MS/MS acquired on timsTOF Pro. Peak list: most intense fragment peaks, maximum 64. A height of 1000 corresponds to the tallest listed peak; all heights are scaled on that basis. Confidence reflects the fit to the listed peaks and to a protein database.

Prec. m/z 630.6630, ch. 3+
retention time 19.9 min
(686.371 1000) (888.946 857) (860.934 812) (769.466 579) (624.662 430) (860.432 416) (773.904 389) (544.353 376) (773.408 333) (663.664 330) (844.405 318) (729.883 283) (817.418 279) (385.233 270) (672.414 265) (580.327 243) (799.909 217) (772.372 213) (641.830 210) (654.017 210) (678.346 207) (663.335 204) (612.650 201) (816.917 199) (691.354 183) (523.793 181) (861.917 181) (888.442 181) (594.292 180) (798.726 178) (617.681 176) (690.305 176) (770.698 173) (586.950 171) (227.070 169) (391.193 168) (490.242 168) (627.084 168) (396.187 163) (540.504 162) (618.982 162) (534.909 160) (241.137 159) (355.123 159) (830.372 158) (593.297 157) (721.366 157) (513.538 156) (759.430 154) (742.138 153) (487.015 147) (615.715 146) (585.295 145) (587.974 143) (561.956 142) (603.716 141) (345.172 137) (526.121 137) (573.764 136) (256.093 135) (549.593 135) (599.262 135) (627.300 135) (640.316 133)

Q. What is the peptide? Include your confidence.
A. IGSSSSPDIYNPQAGRIK
How sure: firm, 99%
Competing matches: n/a

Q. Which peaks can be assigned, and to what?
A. 345.172 -> b4, 385.233 -> y7²⁺, 391.193 -> int(IYN), 523.793 -> y9²⁺, 544.353 -> y5, 580.327 -> y10²⁺, 624.662 -> p-H2O³⁺, 672.414 -> y6, 686.371 -> y12²⁺, 721.366 -> y13-NH3²⁺, 729.883 -> y13²⁺, 769.466 -> y7, 773.408 -> y14²⁺, 773.904 -> y14²⁺ isotope, 816.917 -> y15²⁺, 817.418 -> y15²⁺ isotope, 844.405 -> b9, 860.432 -> y16²⁺, 860.934 -> y16²⁺ isotope, 888.946 -> y17²⁺